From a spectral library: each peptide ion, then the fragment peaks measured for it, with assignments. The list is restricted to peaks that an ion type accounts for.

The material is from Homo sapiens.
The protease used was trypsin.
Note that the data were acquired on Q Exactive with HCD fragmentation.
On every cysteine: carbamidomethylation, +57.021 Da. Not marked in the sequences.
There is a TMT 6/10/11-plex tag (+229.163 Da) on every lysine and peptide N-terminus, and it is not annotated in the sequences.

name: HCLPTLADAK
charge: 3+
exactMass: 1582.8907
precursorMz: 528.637
productMz: [133.043, 171.113, 181.097, 199.108, 230.170, 264.133, 320.676, 339.234, 367.229, 376.275, 410.720, 430.289, 447.313, 499.265, 562.339, 612.349, 622.329, 633.378, 640.343, 746.462, 820.431, 838.445, 847.509]
relInt: [0.10, 0.15, 0.25, 0.10, 1.00, 0.30, 0.24, 0.09, 0.48, 0.68, 0.24, 0.11, 0.88, 0.15, 0.50, 0.24, 0.09, 0.49, 0.83, 0.16, 0.13, 0.10, 0.10]
label: ["immonium C(cam)", "int. PT-CO", "int. PT-H2O", "int. PT", "cleaved tag", "b2++", "b3++", "a1+", "b1+", "y1+", "b5-H2O++", "y2-NH3+", "y2+", "a2+", "y3+", "a3+", "b3-H2O+", "y4+", "b3+", "y5+", "b5-H2O+", "b5+", "y6+"]
Confidence in the match: almost certain

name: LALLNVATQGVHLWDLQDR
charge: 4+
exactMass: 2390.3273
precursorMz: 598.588
productMz: [158.092, 159.091, 175.119, 212.103, 223.155, 228.134, 230.113, 230.170, 237.134, 251.150, 287.134, 290.146, 294.156, 315.259, 343.254, 358.172, 386.297, 414.291, 415.198, 499.380, 527.376, 531.289, 541.772, 640.459, 646.315, 675.339, 726.505, 734.374, 754.502, 769.889, 770.392, 832.395, 945.479, 1082.537, 1238.617]
relInt: [0.04, 0.02, 0.29, 0.02, 0.09, 0.04, 0.08, 0.22, 0.04, 0.11, 0.08, 0.04, 0.09, 0.07, 0.21, 0.06, 0.05, 0.65, 0.05, 0.11, 1.00, 0.37, 0.10, 0.39, 0.13, 0.06, 0.05, 0.06, 0.58, 0.02, 0.04, 0.41, 0.27, 0.25, 0.09]
label: ["y1-NH3+", "immonium W", "y1+", "int. TQ-H2O", "int. HL-CO", "int. LN", "int. TQ", "cleaved tag", "int. VH", "int. HL", "int. TQG", "y2+", "int. GVH", "a1+", "b1+", "int. ATQG", "a2+", "b2+", "int. LWD", "a3+", "b3+", "y4+", "y8++", "b4+", "y5+", "y11-NH3++", "a5+", "y12++", "b5+", "y13++", "y13++ iso1", "y6+", "y7+", "y8+", "y10+"]
Confidence in the match: almost certain

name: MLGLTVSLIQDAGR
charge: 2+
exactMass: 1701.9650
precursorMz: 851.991
productMz: [158.092, 175.119, 215.114, 215.139, 230.170, 232.140, 242.150, 244.093, 286.151, 303.178, 315.129, 333.216, 357.177, 361.211, 401.178, 418.204, 446.301, 474.295, 529.239, 531.317, 616.405, 644.401, 659.346, 727.441, 745.450, 772.431, 826.511, 842.985, 844.518, 859.463, 913.538, 931.551, 958.529, 1026.621, 1044.634, 1059.582, 1157.707, 1172.663, 1229.685, 1342.772, 1400.801]
relInt: [0.14, 0.28, 0.09, 0.06, 0.96, 0.05, 0.02, 0.07, 0.08, 1.00, 0.04, 0.39, 0.07, 0.71, 0.06, 0.09, 0.11, 0.25, 0.05, 0.37, 0.12, 0.28, 0.06, 0.10, 0.28, 0.03, 0.08, 0.02, 0.12, 0.13, 0.15, 0.24, 0.11, 0.15, 0.12, 0.19, 0.08, 0.07, 0.29, 0.29, 0.08]
label: ["y1-NH3+", "y1+", "y2-NH3+", "int. LT", "cleaved tag", "y2+", "int. IQ", "int. QD", "y3-NH3+", "y3+", "int. QDA", "a1+", "int. IQD", "b1+", "y4-NH3+", "y4+", "a2+", "b2+", "y5-NH3+", "b3+", "a4+", "b4+", "y6+", "b5-H2O+", "b5+", "y7+", "b6-H2O+", "prec-H2O++", "b6+", "y8+", "b7-H2O+", "b7+", "y9+", "b8-H2O+", "b8+", "y10+", "b9+", "y11+", "y12+", "y13+", "b11+"]
Confidence in the match: almost certain

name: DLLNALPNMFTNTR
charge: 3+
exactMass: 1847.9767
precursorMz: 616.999
productMz: [120.081, 158.092, 175.119, 184.108, 212.103, 216.098, 218.096, 230.170, 246.090, 259.140, 276.166, 343.143, 345.197, 373.182, 390.209, 393.159, 430.287, 458.281, 474.231, 490.735, 491.258, 543.372, 571.365, 638.326, 657.414, 685.408, 728.450, 756.445, 769.367, 841.534, 866.383, 869.532, 883.410, 962.449, 963.437, 980.462]
relInt: [0.04, 0.03, 0.09, 0.05, 0.26, 0.02, 0.03, 0.07, 0.02, 0.03, 0.04, 0.10, 0.20, 0.05, 0.04, 0.02, 0.08, 0.44, 0.02, 0.01, 0.15, 0.05, 0.45, 0.16, 0.11, 1.00, 0.13, 0.53, 0.13, 0.02, 0.05, 0.08, 0.20, 0.03, 0.09, 0.57]
label: ["immonium F", "y1-NH3+", "y1+", "int. PN-CO", "int. PN", "int. TN", "int. NM-CO", "cleaved tag", "int. NM", "y2-NH3+", "y2+", "int. PNM", "b1+", "y3-NH3+", "y3+", "int. NMF", "a2+", "b2+", "y4-NH3+", "y8++", "y4+", "a3+", "b3+", "y5+", "a4+", "b4+", "a5+", "b5+", "y6+", "a6+", "y7-NH3+", "b6+", "y7+", "y8-H2O+", "y8-NH3+", "y8+"]
Confidence in the match: almost certain

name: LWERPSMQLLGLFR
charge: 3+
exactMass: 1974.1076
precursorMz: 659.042
productMz: [120.081, 157.097, 158.093, 159.092, 175.119, 185.093, 230.170, 305.161, 315.260, 343.255, 407.742, 444.192, 492.293, 529.335, 605.378, 629.334, 630.382, 650.864, 653.373, 685.878, 718.464, 742.418, 770.928, 797.451, 816.937, 827.473, 829.489, 846.521, 977.559, 981.536, 1161.647, 1300.709]
relInt: [0.49, 0.08, 0.24, 0.34, 0.80, 0.05, 1.00, 0.31, 0.15, 0.40, 0.18, 0.08, 0.31, 0.30, 0.32, 0.41, 0.11, 0.08, 0.11, 0.25, 0.26, 0.15, 0.52, 0.28, 0.14, 0.16, 0.09, 0.20, 0.10, 0.12, 0.64, 0.07]
label: ["immonium F", "int. PS-CO", "y1-NH3+", "immonium W", "y1+", "int. PS", "cleaved tag", "y2-NH3+", "a1+", "b1+", "b4++", "int. PSMQ", "y4+", "b2+", "y5+", "b8++", "a3+", "y11-NH3++", "prec-NH3+++", "b9++", "y6+", "b10++", "b11++", "b4-NH3+", "y13++", "b12++", "y7-NH3+", "y7+", "y8+", "b6-NH3+", "y10+", "y11-NH3+"]
Confidence in the match: almost certain